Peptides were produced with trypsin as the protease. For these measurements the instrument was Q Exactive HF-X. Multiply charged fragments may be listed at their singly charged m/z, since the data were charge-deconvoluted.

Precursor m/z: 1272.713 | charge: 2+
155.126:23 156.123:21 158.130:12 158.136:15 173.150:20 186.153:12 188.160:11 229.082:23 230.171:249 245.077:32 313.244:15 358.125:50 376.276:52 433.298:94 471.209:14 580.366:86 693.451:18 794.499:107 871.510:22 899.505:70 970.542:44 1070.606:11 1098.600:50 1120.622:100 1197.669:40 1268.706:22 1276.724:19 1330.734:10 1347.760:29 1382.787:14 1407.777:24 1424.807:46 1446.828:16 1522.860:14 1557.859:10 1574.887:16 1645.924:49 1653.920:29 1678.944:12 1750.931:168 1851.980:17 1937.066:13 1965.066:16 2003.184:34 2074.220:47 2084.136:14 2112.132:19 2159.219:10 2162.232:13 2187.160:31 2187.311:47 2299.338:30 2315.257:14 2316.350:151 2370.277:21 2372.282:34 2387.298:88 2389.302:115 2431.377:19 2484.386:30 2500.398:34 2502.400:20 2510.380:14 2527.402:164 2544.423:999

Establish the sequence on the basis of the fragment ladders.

Since the precursor at m/z 1272.713 has charge 2+, its neutral mass is 2543.411 Da.

Reading the y ions from the C-terminus, with water plus a proton (19.018) as the start:
y1 376.276: +357.258 = K(+229.16)
y2 433.298: +57.022 = G
y3 580.366: +147.068 = F
y4 693.451: +113.085 = L/I
y5 794.499: +101.048 = T
y? 1120.622: +326.123 = maybe Y + Y
y? 1276.724: +156.102 = R
y? 1347.760: +71.036 = A
y? 1446.828: +99.068 = V
y? 1574.887: +128.059 = Q
y? 1645.924: +71.037 = A
y? 2003.184: +357.260 = K(+229.16)
y? 2074.220: +71.036 = A
y? 2187.311: +113.091 = L/I
y? 2316.350: +129.039 = E
y? 2431.377: +115.027 = D
Subtract the last y ion from the whole peptide (MH+): 113.04 = A with the terminal +42.01

b ions: N-terminus first, starting mass one proton (1.007):
b2 229.082: +228.075 = a mass that would fit M + P, or N + N
b3 358.125: +129.043 = E
b4 471.209: +113.084 = L/I
b6 899.505: +428.296 = a mass that would fit A + K(+229.16)
b7 970.542: +71.037 = A
b8 1098.600: +128.058 = Q
b9 1197.669: +99.069 = V
b10 1268.706: +71.037 = A
b11 1424.807: +156.101 = R
b? 1750.931: +326.124 = maybe Y + Y
b? 1851.980: +101.049 = T
b? 1965.066: +113.086 = L/I
b? 2112.132: +147.066 = F
Last b ion to MH+ minus water: 414.28 = a mass that would fit G + K(+229.16)

What the steps support is [Acetyl]-ADELAK[TMT6plex]AQVAR[326.124 Da]TLFGK[TMT6plex]; they leave the rest open. Any L could be I.

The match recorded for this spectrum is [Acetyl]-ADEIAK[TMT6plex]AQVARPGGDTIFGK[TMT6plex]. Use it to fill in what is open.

PGGD accounts for the 326.124 gap (calc. 326.123).
The whole peptide comes to 2543.411 Da, against 2543.411 measured.

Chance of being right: 99%
Matched peaks: 229.082 b2, 230.171 tag ion, 245.077 int DE, 358.125 b3, 376.276 y1, 433.298 y2, 471.209 b4, 580.366 y3, 693.451 y4, 794.499 y5, 871.510 a6, 899.505 b6, 970.542 b7, 1070.606 a8, 1098.600 b8, 1120.622 y9, 1197.669 b9, 1268.706 b10, 1276.724 y10, 1330.734 y11-NH3, 1347.760 y11, 1407.777 b11-NH3, 1424.807 b11, 1446.828 y12, 1557.859 y13-NH3, 1574.887 y13, 1645.924 y14, 1750.931 b15, 1851.980 b16, 1937.066 a17, 1965.066 b17, 2003.184 y15, 2074.220 y16, 2084.136 a18, 2112.132 b18, 2187.311 y17, 2299.338 y18-NH3, 2316.350 y18, 2431.377 y19, 2544.423 p